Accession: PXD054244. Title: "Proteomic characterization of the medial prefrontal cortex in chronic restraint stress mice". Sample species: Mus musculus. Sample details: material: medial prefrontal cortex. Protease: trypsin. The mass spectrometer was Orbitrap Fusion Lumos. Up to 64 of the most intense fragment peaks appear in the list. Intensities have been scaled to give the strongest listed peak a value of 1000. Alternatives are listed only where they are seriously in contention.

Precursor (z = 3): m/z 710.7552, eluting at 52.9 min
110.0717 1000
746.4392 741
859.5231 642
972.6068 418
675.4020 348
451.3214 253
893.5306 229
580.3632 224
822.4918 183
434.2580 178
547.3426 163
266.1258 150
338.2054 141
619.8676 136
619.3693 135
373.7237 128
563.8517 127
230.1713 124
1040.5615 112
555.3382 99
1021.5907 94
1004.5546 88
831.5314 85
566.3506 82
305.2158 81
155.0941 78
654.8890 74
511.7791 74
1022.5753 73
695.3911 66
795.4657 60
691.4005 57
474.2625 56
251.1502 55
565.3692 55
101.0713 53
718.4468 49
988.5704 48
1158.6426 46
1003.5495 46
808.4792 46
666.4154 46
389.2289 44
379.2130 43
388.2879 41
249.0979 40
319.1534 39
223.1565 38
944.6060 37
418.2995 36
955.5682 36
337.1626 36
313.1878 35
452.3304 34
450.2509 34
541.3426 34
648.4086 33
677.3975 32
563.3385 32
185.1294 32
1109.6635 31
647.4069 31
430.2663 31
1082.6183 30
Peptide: [TMTpro]-ELQALLHQAIEEK[TMTpro]
Confidence: 99%
Modifications: a TMTpro tag on the N-terminus and a TMTpro tag on K13
Elemental formula: C83[13C]14H162N20[15N]4O28
Monoisotopic mass: 2129.2341 Da
Intensity explained: 76%
Backbone bonds with an ion: 11 of 12
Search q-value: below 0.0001
Protein match: Mitogen-activated protein kinase kinase kinase 5 (Map3k5, O35099)
Protein's organism: Mus musculus
Stretches of unproven order: I10-E11
Fragment matches: immonium H 110.07, b4 746.44, b5 859.52, b6 972.61, b3 675.40, y1 451.32, y5 893.53, y2 580.36, y4 822.49, b1 434.26, b2 547.34, int. HQ 266.13, b8++ isotope 619.87, b8++ 619.37, b7++ 555.34, y6 1021.59, y6-NH3 1004.55, a5 831.53, cleaved tag 305.22, b9++ 654.89, y3-H2O 691.40, int. LH 251.15, immonium Q 101.07, a4 718.45, y7 1158.64, int. LHQ 379.21, int. LH-CO 223.16, int. HQA 337.16, int. LQA 313.19, int. LHQA 450.25, y2-NH3 563.34, int. AL 185.13, b7 1109.66, a3 647.41
Probable second peptide in the scan: [TMTpro]-LFTESTGVLALEDK[TMTpro] (3+), giving b2 565.37, y2 566.35, b3 666.42, y3 695.39, y4 808.48, b7 1040.56